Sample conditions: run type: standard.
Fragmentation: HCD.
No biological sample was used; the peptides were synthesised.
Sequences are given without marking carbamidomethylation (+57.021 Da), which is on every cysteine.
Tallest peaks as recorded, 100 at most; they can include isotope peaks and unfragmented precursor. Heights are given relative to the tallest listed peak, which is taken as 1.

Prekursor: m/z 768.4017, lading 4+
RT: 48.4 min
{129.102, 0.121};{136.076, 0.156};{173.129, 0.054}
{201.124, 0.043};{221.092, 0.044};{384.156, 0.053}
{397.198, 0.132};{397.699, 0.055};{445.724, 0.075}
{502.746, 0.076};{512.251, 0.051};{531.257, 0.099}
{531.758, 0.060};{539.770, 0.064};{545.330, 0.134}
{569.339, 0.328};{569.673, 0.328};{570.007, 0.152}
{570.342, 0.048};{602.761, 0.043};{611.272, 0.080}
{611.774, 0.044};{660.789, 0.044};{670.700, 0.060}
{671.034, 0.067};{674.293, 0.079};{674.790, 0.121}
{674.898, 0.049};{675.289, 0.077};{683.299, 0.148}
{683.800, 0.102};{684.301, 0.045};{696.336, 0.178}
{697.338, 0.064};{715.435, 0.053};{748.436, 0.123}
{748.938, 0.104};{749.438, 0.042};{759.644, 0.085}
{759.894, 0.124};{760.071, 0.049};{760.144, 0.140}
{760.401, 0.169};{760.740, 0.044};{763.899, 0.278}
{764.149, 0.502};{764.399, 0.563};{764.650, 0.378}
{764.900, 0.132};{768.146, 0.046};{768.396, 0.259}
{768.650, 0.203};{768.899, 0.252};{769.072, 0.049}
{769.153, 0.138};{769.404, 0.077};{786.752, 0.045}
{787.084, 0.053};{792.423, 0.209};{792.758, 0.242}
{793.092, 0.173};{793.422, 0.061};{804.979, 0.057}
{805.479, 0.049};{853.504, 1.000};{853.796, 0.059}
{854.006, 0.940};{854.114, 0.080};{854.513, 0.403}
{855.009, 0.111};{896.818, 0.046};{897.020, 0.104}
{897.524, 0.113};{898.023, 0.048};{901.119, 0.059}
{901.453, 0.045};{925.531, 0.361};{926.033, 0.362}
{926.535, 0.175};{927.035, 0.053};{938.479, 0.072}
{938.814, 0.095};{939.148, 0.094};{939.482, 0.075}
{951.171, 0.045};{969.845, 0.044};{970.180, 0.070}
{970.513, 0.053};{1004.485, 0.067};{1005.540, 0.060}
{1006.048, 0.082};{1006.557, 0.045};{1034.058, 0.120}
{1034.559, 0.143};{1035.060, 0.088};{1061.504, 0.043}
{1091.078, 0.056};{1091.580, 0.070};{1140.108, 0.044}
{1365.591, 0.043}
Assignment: YGYKPSPPNGCGSPLFGVHLNIGIPSLTK - very high
PTMs: only the fixed ones
Molecular formula: C141H216N36O39S
Bonds covered: 17 of 28
Explained peaks:
m/z 545.330: y5+
m/z 715.435: y7+
m/z 674.898: y13++
m/z 748.436: y14++
m/z 804.979: y15++
m/z 853.504: y16++
m/z 569.339: y16+++
m/z 897.020: y17++
m/z 925.531: y18++
m/z 1005.540: y19++
m/z 670.700: y19+++
m/z 1034.058: y20++
m/z 1091.078: y21++
m/z 760.071: y22+++
m/z 792.423: y23+++
m/z 969.845: y28+++
m/z 221.092: b2+
m/z 384.156: b3+
m/z 512.251: b4+
m/z 696.336: b6+
m/z 397.198: b7++
m/z 445.724: b8++
m/z 1004.485: b9+
m/z 502.746: b9++
m/z 1061.504: b10+
m/z 531.257: b10++
m/z 611.272: b11++
m/z 1365.591: b13+
m/z 683.299: b13++
m/z 129.102: y1-H2O+
m/z 602.761: b11-NH3++
m/z 674.293: b13-H2O++
m/z 674.790: b13-NH3++
m/z 763.899: p-H2O++++
m/z 764.149: p-NH3++++
m/z 768.396: p++++
m/z 173.129: internal SL-CO
m/z 201.124: internal SL
m/z 136.076: imm(Y)
m/z 397.699: b7++ M+1
m/z 531.758: b10++ M+1
m/z 569.673: y16+++ M+1
m/z 570.007: y16+++ M+2
m/z 570.342: y16+++ M+3
m/z 611.774: b11++ M+1
m/z 671.034: y19+++ M+1
m/z 675.289: b13-NH3++ M+1
m/z 683.800: b13++ M+1
m/z 684.301: b13++ M+2
m/z 697.338: b6+ M+1
m/z 748.938: y14++ M+1
m/z 749.438: y14++ M+2
m/z 764.399: p-NH3++++ M+1
m/z 764.650: p-NH3++++ M+2
m/z 764.900: p-NH3++++ M+3
m/z 768.650: p++++ M+1
m/z 768.899: p++++ M+2
m/z 769.153: p++++ M+3
m/z 792.758: y23+++ M+1
m/z 793.092: y23+++ M+2
m/z 793.422: y23+++ M+3
m/z 805.479: y15++ M+1
m/z 854.006: y16++ M+1
m/z 854.513: y16++ M+2
m/z 855.009: y16++ M+3
m/z 897.524: y17++ M+1
m/z 898.023: y17++ M+2
m/z 926.033: y18++ M+1
m/z 926.535: y18++ M+2
m/z 927.035: y18++ M+3
m/z 970.180: y28+++ M+1
m/z 970.513: y28+++ M+2
m/z 1006.048: y19++ M+1
m/z 1006.557: y19++ M+2
m/z 1034.559: y20++ M+1
m/z 1035.060: y20++ M+2
m/z 1091.580: y21++ M+1